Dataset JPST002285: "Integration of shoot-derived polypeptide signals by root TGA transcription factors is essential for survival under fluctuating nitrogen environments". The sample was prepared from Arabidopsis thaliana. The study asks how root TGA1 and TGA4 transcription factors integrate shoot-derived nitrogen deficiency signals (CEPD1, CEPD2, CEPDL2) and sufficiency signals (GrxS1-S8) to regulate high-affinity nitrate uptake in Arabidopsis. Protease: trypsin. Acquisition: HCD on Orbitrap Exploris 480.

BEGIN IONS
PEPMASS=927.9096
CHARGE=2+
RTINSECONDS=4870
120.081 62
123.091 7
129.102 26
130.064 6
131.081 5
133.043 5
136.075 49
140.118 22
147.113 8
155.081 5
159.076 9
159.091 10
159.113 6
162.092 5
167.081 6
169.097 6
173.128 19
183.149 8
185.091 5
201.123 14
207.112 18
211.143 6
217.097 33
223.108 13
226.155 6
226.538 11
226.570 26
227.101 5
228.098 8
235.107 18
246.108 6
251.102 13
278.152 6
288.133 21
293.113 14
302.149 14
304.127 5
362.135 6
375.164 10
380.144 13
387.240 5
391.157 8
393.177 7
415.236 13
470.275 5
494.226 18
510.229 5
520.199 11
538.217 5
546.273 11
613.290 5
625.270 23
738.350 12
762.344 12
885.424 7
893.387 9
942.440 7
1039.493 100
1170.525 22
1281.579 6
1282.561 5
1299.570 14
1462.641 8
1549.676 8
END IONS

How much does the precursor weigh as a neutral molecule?
By the relation M = (m/z − 1.00728) × 2, M is 1853.805 Da.

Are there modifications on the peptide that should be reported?
No, there is none to report.

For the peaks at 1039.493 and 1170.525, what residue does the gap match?
The residue mass of methionine (M) is 131.040, which matches the gap of 131.032.

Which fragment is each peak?
147.11 y1 +K
278.15 y2 +M
494.23 y4 +SE
625.27 y5 +M
738.35 y6 +L
885.42 y7 +F
942.44 y8 +G
1039.49 y9 +P
1170.53 y10 +M
1299.57 y11 +E
1462.64 y12 +Y
1549.68 y13 +S
235.11 b2 +FS
393.18 b4 +AS
129.10 y1-H2O
1281.58 y11-H2O
1282.56 y11-NH3
217.10 b2-H2O
288.13 b3-H2O
375.16 b4-H2O
207.11 a2
131.08 internal SA-CO
155.08 internal PG
159.08 internal SA
223.11 internal SY-CO
228.10 internal SAS-H2O
246.11 internal SAS
251.10 internal SY
293.11 internal YE
302.15 internal PGF
362.14 internal SYE-H2O
380.14 internal SYE
415.24 internal PGFL
546.27 internal PGFLM
120.08 imm. F
136.08 imm. Y

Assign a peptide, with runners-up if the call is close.
FSASYEMPGFLMSEMK (confidence 99%)